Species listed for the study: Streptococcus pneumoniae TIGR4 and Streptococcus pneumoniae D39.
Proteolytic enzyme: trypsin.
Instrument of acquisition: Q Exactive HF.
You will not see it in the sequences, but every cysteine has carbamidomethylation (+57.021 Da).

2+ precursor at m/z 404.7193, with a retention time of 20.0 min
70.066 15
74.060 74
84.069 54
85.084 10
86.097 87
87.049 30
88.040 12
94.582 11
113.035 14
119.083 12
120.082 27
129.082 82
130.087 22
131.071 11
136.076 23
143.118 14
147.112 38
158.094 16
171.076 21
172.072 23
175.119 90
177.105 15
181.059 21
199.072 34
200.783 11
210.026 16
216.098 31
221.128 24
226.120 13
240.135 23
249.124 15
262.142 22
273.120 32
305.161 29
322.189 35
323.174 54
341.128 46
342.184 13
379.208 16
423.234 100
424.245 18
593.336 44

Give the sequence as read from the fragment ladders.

Precursor record: m/z 404.7193 | charge 2+ | neutral mass 807.424 Da.

y ladder, read from the C-terminal end, beginning with water plus a proton (19.018):
y1 175.119: +156.101 = R
y2 322.189: +147.070 = F
y3 423.234: +101.045 = T
y5 593.336: +170.102 = a gap that fits A + V, or G + L/I (order open)
Mass difference, last y ion to MH+: 215.10 = a gap that fits N + T, or Q + S (order open)

b series, N-terminal residue first, counted from a proton (1.007):
b2 216.098: +215.091 = a gap that fits N + T, or Q + S (order open)
b3 273.120: +57.022 = G

Given the precursor mass, the b ion at 273.120 and the y ion at 423.234 break bonds that are 113.08 apart: L/I

What the steps support is [215.091]GLTFR; they leave the rest open. L is written for L/I.

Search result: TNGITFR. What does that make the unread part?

215.091 = TN (calculated 215.091)
Its calculated mass is 807.424 Da, and the precursor gives 807.424.

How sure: 0.99
Peak annotations: 74.060 -> a1; 86.097 -> imm. L/I; 120.082 -> imm. F; 158.094 -> y1-NH3; 172.072 -> NG internal; 175.119 -> y1; 199.072 -> b2-NH3; 216.098 -> b2; 221.128 -> TF-CO internal; 249.124 -> TF internal; 273.120 -> b3; 305.161 -> y2-NH3; 322.189 -> y2; 423.234 -> y3; 593.336 -> y5